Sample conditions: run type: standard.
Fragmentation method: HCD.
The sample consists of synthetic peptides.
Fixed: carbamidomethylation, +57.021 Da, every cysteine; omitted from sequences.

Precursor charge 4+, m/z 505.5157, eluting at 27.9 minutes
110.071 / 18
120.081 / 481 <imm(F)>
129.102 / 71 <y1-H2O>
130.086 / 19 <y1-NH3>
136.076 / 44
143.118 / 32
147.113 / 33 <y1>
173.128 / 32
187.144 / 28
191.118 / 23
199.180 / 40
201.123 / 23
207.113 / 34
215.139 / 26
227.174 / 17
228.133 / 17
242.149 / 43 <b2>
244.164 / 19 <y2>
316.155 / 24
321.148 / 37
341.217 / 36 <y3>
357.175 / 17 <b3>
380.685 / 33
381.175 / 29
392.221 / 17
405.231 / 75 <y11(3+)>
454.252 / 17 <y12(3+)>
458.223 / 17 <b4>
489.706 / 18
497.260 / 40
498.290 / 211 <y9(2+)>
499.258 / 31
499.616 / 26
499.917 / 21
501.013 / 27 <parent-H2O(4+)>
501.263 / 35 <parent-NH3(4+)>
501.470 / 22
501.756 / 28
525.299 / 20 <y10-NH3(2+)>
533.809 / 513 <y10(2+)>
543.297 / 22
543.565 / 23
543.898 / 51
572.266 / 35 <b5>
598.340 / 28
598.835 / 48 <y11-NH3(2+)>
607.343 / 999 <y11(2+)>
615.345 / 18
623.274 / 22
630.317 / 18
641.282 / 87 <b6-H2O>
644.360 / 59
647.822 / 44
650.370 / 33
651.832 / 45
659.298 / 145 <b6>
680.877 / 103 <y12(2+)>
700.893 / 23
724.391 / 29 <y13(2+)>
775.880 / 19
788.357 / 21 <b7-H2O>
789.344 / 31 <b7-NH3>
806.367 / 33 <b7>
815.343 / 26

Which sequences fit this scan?
LQDTNSFFAGNQAKRPPK
Estimated confidence: confident

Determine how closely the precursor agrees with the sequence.
Since the calculated m/z is 505.5156, the error works out to +0.2 ppm.

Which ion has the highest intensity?
Peak at m/z 607.343, assigned y11(2+): the last 11 residues (FAGNQAKRPPK), charge 2+.

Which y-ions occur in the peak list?
y1, y2, y3, y9, y10, y11, y12 and y13.